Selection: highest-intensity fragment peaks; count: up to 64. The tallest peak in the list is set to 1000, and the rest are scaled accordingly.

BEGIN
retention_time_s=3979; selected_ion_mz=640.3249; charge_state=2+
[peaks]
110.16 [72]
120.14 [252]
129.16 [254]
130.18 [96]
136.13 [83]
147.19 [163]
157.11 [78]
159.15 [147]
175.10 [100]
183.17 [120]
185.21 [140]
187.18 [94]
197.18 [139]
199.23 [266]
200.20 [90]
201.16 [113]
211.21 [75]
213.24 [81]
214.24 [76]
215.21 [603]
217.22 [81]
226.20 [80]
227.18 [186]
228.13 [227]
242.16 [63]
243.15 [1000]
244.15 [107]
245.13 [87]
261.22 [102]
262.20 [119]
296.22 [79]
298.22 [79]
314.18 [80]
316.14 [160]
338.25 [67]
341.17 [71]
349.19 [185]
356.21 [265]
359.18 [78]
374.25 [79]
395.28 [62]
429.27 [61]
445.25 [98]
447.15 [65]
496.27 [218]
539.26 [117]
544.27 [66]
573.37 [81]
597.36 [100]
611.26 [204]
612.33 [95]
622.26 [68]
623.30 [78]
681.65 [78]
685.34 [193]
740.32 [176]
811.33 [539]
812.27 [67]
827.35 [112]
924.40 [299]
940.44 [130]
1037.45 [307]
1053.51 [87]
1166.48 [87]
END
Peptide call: IELLAEDFSDK
Match confidence: very strong, 99%
Molecular formula: C57H90N12O21; Mass error: +0.7 ppm; Matched intensity: 51%; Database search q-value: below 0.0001; Measured neutral mass: 1278.635 Da; Order not fixed by the main ion series: none
Peak labels: 120.14 -> imm(F), 129.16 -> y1-H2O, 147.19 -> y1, 215.21 -> a2, 243.15 -> b2, 262.20 -> y2, 338.25 -> b3-H2O, 349.19 -> y3, 356.21 -> b3, 496.27 -> y4, 611.26 -> y5, 612.33 -> y5 isotope, 740.32 -> y6, 811.33 -> y7, 812.27 -> y7 isotope, 924.40 -> y8, 1037.45 -> y9, 1166.48 -> y10

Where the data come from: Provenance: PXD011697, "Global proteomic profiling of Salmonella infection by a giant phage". Sample source (organism): Salmonella phage SPN3US. The sample: material: cells; medium: M9CA medium with glucose. The digest was prepared with trypsin. The measurements were made on Orbitrap Fusion Lumos. Fragment masses are of low resolution, good to about 0.5 m/z.